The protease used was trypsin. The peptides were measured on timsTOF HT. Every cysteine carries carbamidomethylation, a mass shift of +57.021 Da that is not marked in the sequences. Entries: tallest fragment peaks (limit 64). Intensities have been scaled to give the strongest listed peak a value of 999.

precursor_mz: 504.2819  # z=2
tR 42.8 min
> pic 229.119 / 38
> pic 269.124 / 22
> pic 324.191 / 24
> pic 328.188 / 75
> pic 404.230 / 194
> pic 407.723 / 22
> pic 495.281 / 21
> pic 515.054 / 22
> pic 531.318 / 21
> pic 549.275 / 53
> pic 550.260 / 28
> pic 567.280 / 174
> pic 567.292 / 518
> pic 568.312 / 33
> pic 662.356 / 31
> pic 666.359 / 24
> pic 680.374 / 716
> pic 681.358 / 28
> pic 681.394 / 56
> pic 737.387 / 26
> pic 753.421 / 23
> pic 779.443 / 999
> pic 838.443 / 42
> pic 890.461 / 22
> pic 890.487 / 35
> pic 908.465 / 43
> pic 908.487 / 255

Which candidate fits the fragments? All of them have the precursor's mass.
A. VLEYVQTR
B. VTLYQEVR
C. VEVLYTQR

C, sequence VEVLYTQR. Matched b and y ions: 3 for A, 2 for B and 7 for C.

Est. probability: 0.99
Peak assignments:
779.443: y6
680.374: y5
567.292: y4
908.487: y7
404.230: y3
328.188: b3
549.275: y4-H2O
229.119: b2
550.260: y4-NH3
495.281: p-H2O^2+